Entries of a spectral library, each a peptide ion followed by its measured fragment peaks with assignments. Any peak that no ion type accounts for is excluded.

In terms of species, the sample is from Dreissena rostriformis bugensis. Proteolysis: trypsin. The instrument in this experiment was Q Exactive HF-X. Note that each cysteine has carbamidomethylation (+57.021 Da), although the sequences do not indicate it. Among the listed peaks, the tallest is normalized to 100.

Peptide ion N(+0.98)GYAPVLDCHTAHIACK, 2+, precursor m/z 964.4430
mz: 136.076 | relInt: 77 | label: immonium Y; mz: 147.113 | relInt: 9 | label: y1; mz: 169.134 | relInt: 23 | label: int PV-CO; mz: 197.129 | relInt: 25 | label: int PV
mz: 232.075 | relInt: 8 | label: int AC; mz: 290.113 | relInt: 11 | label: y2-NH3; mz: 307.143 | relInt: 49 | label: y2; mz: 308.122 | relInt: 24 | label: a3
mz: 310.212 | relInt: 9 | label: int PVL; mz: 336.119 | relInt: 61 | label: b3; mz: 378.180 | relInt: 59 | label: y3; mz: 379.160 | relInt: 41 | label: a4
mz: 407.155 | relInt: 23 | label: b4; mz: 425.239 | relInt: 27 | label: int PVLD; mz: 491.264 | relInt: 22 | label: y4; mz: 504.208 | relInt: 13 | label: b5
mz: 603.277 | relInt: 9 | label: b6; mz: 628.324 | relInt: 27 | label: y5; mz: 663.308 | relInt: 23 | label: y11++; mz: 699.362 | relInt: 17 | label: y6
mz: 752.364 | relInt: 13 | label: y13-H2O++; mz: 761.368 | relInt: 100 | label: y13++; mz: 796.888 | relInt: 24 | label: y14++; mz: 800.408 | relInt: 24 | label: y7
mz: 906.923 | relInt: 8 | label: y16++; mz: 937.467 | relInt: 18 | label: y8; mz: 955.932 | relInt: 8 | label: prec-NH3++; mz: 1097.498 | relInt: 33 | label: y9
mz: 1212.524 | relInt: 38 | label: y10; mz: 1325.608 | relInt: 32 | label: y11; mz: 1424.673 | relInt: 9 | label: y12; mz: 1437.628 | relInt: 8 | label: b13
mz: 1521.733 | relInt: 56 | label: y13
How sure: 99%

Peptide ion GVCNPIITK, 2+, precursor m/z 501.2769
mz: 129.102 | relInt: 100 | label: a2; mz: 130.087 | relInt: 11 | label: y1-NH3; mz: 133.043 | relInt: 33 | label: immonium C(cam); mz: 147.113 | relInt: 22 | label: y1
mz: 157.097 | relInt: 16 | label: b2; mz: 183.150 | relInt: 8 | label: int PI-CO; mz: 211.145 | relInt: 11 | label: int PI; mz: 215.139 | relInt: 17 | label: int IT
mz: 248.161 | relInt: 23 | label: y2; mz: 275.081 | relInt: 20 | label: int CN; mz: 317.128 | relInt: 5 | label: b3; mz: 324.229 | relInt: 7 | label: int PII
mz: 325.189 | relInt: 10 | label: int NPI; mz: 361.245 | relInt: 16 | label: y3; mz: 372.132 | relInt: 6 | label: int CNP; mz: 485.215 | relInt: 12 | label: int CNPI
mz: 571.381 | relInt: 41 | label: y5; mz: 685.426 | relInt: 14 | label: y6; mz: 845.456 | relInt: 24 | label: y7
How sure: 99%

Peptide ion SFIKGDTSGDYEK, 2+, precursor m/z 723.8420
mz: 129.102 | relInt: 100 | label: y1-H2O; mz: 130.086 | relInt: 15 | label: y1-NH3; mz: 136.076 | relInt: 24 | label: immonium Y; mz: 147.113 | relInt: 27 | label: y1
mz: 207.113 | relInt: 64 | label: a2; mz: 235.108 | relInt: 61 | label: b2; mz: 242.186 | relInt: 14 | label: int IK; mz: 258.145 | relInt: 12 | label: y2-H2O
mz: 276.156 | relInt: 7 | label: y2; mz: 439.217 | relInt: 18 | label: y3; mz: 550.250 | relInt: 28 | label: y10++; mz: 611.267 | relInt: 10 | label: y5
mz: 698.303 | relInt: 9 | label: y6; mz: 799.347 | relInt: 19 | label: y7; mz: 914.376 | relInt: 8 | label: y8; mz: 953.382 | relInt: 11 | label: y9-H2O
mz: 971.394 | relInt: 85 | label: y9; mz: 1008.467 | relInt: 11 | label: b10; mz: 1099.488 | relInt: 37 | label: y10; mz: 1212.571 | relInt: 11 | label: y11
How sure: 99%

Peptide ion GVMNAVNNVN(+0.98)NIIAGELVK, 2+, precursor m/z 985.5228
mz: 104.053 | relInt: 16 | label: immonium M; mz: 129.102 | relInt: 36 | label: a2; mz: 147.113 | relInt: 16 | label: y1; mz: 246.091 | relInt: 28 | label: int MN
mz: 246.181 | relInt: 25 | label: y2; mz: 288.137 | relInt: 16 | label: b3; mz: 317.129 | relInt: 31 | label: int MNA; mz: 456.187 | relInt: 26 | label: b5-NH3
mz: 473.218 | relInt: 36 | label: b5; mz: 545.329 | relInt: 32 | label: y5; mz: 616.368 | relInt: 58 | label: y6; mz: 729.451 | relInt: 31 | label: y7
mz: 956.572 | relInt: 30 | label: y9; mz: 1071.607 | relInt: 100 | label: y10; mz: 1170.668 | relInt: 32 | label: y11; mz: 1284.699 | relInt: 18 | label: y12
mz: 1398.770 | relInt: 53 | label: y13; mz: 1497.812 | relInt: 15 | label: y14
How sure: 90%
Alternatives: GVMNAVNNVNN(+0.98)IIAGELVK (prob. 5%)